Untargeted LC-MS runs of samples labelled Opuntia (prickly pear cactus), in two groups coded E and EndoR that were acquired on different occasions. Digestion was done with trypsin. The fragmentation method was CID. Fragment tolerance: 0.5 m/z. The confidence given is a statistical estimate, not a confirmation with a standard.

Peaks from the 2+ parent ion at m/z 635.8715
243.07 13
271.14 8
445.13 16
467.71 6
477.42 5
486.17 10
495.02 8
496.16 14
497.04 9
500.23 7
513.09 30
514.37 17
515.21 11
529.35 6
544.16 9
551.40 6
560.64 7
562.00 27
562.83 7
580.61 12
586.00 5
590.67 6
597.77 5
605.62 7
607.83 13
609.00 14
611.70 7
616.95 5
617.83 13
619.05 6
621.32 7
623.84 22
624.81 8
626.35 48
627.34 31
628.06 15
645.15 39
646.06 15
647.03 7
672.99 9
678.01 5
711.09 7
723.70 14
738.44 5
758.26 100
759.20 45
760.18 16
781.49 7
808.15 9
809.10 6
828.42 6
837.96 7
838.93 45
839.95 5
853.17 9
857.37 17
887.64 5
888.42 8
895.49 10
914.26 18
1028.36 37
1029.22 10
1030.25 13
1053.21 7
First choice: LENGVLTVNLAK - 95%
Mods: none
Bonds covered: 7 of 11
Precursor neutral mass: 1269.728 Da
Annotated peaks: 243.07 b2, 445.13 y4, 495.02 b5-H2O, 496.16 b5-NH3, 513.09 b5, 544.16 y5, 645.15 y6, 646.06 y6 iso1, 758.26 y7, 759.20 y7 iso1, 808.15 b8-H2O, 809.10 b8-H2O iso1, 857.37 y8, 914.26 y9, 1028.36 y10, 1029.22 y10 iso1